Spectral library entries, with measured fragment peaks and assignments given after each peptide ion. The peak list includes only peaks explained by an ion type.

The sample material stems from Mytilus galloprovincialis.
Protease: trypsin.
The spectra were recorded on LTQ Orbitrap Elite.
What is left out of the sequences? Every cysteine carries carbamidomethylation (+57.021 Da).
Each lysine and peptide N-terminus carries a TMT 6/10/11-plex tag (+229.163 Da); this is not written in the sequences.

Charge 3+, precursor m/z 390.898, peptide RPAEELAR
(102.054 | 42) (immonium E)
(112.087 | 19) (immonium R-NH3)
(158.093 | 23) (y1-NH3)
(175.119 | 84) (y1)
(229.130 | 20) (y2-NH3)
(230.170 | 43) (tag ion)
(246.156 | 27) (y2)
(298.139 | 8) (int. PAE)
(342.214 | 8) (y3-NH3)
(359.240 | 43) (y3)
(470.272 | 12) (y4-H2O)
(488.283 | 57) (y4)
(537.334 | 34) (b3-NH3)
(599.318 | 21) (y5-H2O)
(617.325 | 48) (y5)
(666.379 | 20) (b4-NH3)
(688.364 | 43) (y6)
(784.446 | 8) (a5)
(785.416 | 100) (y7)
(795.416 | 11) (b5-NH3)
(812.445 | 24) (b5)
(925.526 | 7) (b6)
Certainty: 99%